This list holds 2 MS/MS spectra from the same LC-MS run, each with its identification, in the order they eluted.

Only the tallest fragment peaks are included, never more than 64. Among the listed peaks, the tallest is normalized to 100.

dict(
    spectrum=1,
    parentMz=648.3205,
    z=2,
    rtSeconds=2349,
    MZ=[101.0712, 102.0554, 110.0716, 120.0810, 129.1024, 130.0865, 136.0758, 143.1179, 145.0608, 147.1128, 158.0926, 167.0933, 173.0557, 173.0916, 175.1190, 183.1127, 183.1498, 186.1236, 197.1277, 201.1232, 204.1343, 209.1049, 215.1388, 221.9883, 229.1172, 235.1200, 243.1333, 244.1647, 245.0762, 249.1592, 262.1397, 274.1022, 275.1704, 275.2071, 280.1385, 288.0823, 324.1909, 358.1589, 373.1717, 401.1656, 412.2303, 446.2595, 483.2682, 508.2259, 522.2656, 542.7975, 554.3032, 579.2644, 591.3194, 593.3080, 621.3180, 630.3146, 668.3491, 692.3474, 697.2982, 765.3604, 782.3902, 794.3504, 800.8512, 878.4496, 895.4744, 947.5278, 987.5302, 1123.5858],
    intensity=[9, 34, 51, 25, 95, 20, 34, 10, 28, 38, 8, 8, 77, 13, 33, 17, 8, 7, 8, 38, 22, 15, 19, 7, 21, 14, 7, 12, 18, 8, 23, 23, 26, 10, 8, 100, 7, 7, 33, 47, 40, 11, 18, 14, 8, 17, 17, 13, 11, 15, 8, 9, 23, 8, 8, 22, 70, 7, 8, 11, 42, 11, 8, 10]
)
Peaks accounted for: 147.1128 -> y1 +K | 204.1343 -> y2 +G | 275.1704 -> y3 +A | 412.2303 -> y4 +H | 483.2682 -> y5 +A | 554.3032 -> y6 +A | 668.3491 -> y7 +N | 782.3902 -> y8 +N | 895.4744 -> y9 +L | 1123.5858 -> y11 +DL | 173.0557 -> b1 +[+43.0058]-E | 288.0823 -> b2 +D | 401.1656 -> b3 +L | 129.1024 -> y1-H2O | 130.0865 -> y1-NH3 | 186.1236 -> y2-H2O | 765.3604 -> y8-NH3 | 878.4496 -> y9-NH3 | 145.0608 -> a1 | 373.1717 -> a3 | 201.1232 -> int. DL-CO | 209.1049 -> int. AH | 229.1172 -> int. DL | 280.1385 -> int. AAH | 102.0554 -> Imm-E | 110.0716 -> Imm-H
Putative peptide: [+43.0058]-EDLLNNAAHAGK
P(correct): 99%
PTMs: carbamylation on the N-terminus
Precursor neutral mass: 1294.626 Da

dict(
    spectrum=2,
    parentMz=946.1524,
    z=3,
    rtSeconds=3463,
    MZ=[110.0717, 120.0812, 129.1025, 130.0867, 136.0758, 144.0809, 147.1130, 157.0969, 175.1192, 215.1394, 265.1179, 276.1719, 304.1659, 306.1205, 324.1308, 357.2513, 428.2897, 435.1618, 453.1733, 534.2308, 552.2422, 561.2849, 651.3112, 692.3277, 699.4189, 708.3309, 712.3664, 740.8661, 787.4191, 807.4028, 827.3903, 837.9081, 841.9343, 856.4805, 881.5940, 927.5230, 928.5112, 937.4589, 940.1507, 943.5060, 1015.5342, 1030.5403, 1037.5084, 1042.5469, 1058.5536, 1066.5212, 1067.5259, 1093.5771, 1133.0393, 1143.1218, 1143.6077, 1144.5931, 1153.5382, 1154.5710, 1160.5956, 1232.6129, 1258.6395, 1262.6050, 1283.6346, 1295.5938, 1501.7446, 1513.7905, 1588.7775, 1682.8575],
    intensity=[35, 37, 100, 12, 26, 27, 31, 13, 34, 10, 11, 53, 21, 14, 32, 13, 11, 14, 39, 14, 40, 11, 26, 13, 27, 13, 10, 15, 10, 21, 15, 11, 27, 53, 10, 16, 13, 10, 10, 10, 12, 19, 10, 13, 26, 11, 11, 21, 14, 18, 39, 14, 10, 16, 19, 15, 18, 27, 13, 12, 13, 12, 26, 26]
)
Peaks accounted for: 147.1130 -> y1 +K | 856.4805 -> y8 | 1042.5469 -> y10 +AD | 1682.8575 -> y16 | 841.9343 -> y16++ | 1015.5342 -> y19++ +FTV | 1093.5771 -> y21++ +GV | 1143.1218 -> y22++ +V | 324.1308 -> b3 +EGH | 453.1733 -> b4 +E | 552.2422 -> b5 +V | 651.3112 -> b6 +V | 708.3309 -> b7 +G | 807.4028 -> b8 +V | 1154.5710 -> b11 +FTV | 129.1025 -> y1-H2O | 130.0867 -> y1-NH3 | 306.1205 -> b3-H2O | 435.1618 -> b4-H2O | 534.2308 -> b5-H2O | 1037.5084 -> b10-H2O | 940.1507 -> precursor-H2O+++ | 157.0969 -> int. VG | 304.1659 -> int. GVF | 110.0717 -> Imm-H | 120.0812 -> Imm-F
Putative peptide: EGHEVVGVFTVPDKDGKADPLGLEAEK
P(correct): 90%
PTMs: none
Precursor neutral mass: 2835.435 Da
Looks chimeric with: EEDATLSSPAVVMPTMGR [z=2] - 175.1192 -> y1 | 561.2849 -> y5 | 692.3277 -> y6 | 1058.5536 -> y10 | 1232.6129 -> y12

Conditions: The sample was taken from Homo sapiens. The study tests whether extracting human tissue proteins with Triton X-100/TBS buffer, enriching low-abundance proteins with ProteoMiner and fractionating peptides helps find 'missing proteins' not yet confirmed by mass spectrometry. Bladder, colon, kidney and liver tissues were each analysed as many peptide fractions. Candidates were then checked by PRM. The proteins had been digested by trypsin. The fragmentation method was HCD.